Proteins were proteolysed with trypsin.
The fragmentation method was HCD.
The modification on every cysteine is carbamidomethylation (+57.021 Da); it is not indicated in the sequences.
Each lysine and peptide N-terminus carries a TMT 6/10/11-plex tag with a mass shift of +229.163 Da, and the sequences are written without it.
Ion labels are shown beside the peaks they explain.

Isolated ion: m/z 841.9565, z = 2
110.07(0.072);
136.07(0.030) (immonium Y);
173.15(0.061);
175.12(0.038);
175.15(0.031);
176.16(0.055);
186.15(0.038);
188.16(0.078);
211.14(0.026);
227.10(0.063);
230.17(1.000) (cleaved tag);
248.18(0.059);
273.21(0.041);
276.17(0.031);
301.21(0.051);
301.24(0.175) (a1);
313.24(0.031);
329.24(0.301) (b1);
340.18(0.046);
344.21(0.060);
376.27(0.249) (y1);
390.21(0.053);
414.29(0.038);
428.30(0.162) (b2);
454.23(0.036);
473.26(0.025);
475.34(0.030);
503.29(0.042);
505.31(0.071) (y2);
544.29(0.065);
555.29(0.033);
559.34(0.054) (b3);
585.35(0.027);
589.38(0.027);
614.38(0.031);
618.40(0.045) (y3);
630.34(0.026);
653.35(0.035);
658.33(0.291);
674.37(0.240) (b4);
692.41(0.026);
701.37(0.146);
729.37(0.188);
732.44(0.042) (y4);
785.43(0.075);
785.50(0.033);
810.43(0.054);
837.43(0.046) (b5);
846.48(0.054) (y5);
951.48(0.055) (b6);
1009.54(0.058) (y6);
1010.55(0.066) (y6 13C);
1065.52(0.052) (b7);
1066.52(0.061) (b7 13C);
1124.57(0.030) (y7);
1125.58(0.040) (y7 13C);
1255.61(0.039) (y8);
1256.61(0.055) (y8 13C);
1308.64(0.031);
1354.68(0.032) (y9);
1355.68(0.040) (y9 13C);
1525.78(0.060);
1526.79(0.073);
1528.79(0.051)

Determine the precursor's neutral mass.
The calculation (m/z − 1.00728) × 2 returns 1681.898 Da.

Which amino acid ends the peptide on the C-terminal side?
K, lysine.

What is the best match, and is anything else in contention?
VVMDYNNLEK
Confidence: almost certain, 99%
Other possibilities: none

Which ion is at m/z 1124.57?
mz=1124.57; ion=y7; description=the last 7 residues (DYNNLEK), charge 1+

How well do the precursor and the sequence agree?
Theory gives m/z 841.9630; the error is then -7.7 ppm.